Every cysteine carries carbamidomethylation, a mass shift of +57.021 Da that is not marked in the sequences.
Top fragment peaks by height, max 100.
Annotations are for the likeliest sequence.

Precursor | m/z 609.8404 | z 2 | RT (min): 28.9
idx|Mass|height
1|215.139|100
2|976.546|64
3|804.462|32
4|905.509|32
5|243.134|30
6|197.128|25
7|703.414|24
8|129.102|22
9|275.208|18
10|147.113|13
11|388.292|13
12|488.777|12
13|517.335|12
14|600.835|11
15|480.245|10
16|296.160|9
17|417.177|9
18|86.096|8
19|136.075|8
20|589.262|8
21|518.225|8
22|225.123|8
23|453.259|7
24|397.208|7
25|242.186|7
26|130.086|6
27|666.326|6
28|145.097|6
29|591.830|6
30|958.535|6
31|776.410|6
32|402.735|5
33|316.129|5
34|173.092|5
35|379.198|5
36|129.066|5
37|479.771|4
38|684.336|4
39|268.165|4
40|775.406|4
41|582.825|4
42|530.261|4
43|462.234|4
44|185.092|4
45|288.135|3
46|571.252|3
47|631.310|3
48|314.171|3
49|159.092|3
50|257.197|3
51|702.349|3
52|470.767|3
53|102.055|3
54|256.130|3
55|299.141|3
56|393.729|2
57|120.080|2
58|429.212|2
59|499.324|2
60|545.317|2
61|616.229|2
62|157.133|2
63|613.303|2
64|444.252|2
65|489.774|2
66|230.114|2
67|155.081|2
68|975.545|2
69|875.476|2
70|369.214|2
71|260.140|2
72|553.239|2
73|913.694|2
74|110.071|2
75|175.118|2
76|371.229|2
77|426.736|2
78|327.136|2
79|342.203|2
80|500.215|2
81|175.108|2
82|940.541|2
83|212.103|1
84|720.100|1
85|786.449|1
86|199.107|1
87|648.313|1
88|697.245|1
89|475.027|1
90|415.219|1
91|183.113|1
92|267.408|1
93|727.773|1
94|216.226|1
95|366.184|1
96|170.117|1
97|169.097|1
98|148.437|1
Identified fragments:
  86.096 immonium L/I
  102.055 a1
  129.102 y1-H2O
  130.086 y1-NH3
  145.097 int AT-CO
  147.113 y1
  155.081 int AT-H2O
  159.092 immonium W
  173.092 int AT
  215.139 a2
  225.123 b2-H2O
  242.186 int IK
  243.134 b2
  257.197 y2-H2O
  260.140 int TW-CO
  275.208 y2
  288.135 int TW
  296.160 b3-H2O
  314.171 b3
  316.129 int WE
  371.229 int EIK
  388.292 y3
  393.729 y6-H2O 2+
  397.208 b4-H2O
  402.735 y6 2+
  415.219 b4
  417.177 int TWE
  429.212 int WEI
  444.252 y7-H2O 2+
  453.259 y7 2+
  479.771 y8-H2O 2+
  488.777 y8 2+
  499.324 y4-H2O
  517.335 y4
  518.225 int TTWE
  530.261 int TWEI
  545.317 y9 2+
  600.835 parent-H2O 2+
  684.336 b6-H2O
  702.349 b6
  703.414 y5
  786.449 y6-H2O
  804.462 y6
  905.509 y7
  958.535 y8-H2O
  976.546 y8
Peptide call: EIATTWEIKK
Estimated confidence: firm
Not ruled out: none found
PTMs: none; Elemental formula: C56H91N13O17; Mass error: +0.5 ppm; Backbone bonds with an ion: 9 of 9; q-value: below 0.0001; Residues whose order the peaks leave open: none

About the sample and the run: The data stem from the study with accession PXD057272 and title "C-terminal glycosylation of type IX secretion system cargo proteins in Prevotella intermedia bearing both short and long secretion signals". The sample was sourced from Prevotella intermedia ATCC 25611 = DSM 20706. The study characterises C-terminal glycosylation and signal cleavage of type IX secretion system cargo proteins in Prevotella intermedia, which carry short or long C-terminal signal domains. Membrane and outer membrane vesicle fractions were partially deglycosylated, separated by SDS-PAGE into gel segments and analysed by LC-MS/MS; culture fluid proteins below 10 kDa were analysed to locate cleavage sites. Sample details: strain: ATCC 25611; medium: brain-heart infusion and tryptic soy broth with hemin, vitamin K and cysteine; time: 24 h growth. Proteins were cut into peptides with trypsin. Instrument used: Orbitrap Fusion Lumos.